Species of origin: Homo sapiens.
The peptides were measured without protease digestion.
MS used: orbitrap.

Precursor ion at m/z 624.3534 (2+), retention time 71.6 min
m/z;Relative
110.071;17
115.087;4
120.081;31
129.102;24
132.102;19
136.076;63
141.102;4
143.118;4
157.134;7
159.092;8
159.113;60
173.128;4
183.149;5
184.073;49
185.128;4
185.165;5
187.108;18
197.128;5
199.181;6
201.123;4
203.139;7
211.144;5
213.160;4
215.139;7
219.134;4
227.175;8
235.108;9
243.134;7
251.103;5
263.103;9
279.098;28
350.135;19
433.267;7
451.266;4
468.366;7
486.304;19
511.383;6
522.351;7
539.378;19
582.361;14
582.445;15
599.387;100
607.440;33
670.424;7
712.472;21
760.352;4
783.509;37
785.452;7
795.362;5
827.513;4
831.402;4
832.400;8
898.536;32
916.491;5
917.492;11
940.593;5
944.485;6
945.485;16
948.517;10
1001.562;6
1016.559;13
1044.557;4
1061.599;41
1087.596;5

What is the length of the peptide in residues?
Number of residues: 11.

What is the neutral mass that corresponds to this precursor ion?
1246.692 Da, from (m/z − 1.00728) × 2.

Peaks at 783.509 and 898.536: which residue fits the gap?
A gap of 115.027 fits aspartate (D), residue mass 115.027.

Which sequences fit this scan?
* SVYDALPLTRL (confident)

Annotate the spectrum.
132.102 [y(1)]; 136.076 [imm Y]; 157.134 [int AL-28]; 159.113 [a(2)]; 183.149 [int LP-28]; 185.128 [int AL]; 187.108 [b(2)]; 197.128 [int LT-18]; 211.144 [int LP]; 215.139 [int LT]; 251.103 [int YD-28]; 279.098 [int YD]; 350.135 [int YDA]; 582.361 [y(5)-17]; 599.387 [y(5)]; 712.472 [y(6)]; 783.509 [y(7)]; 898.536 [y(8)]; 1061.599 [y(9)]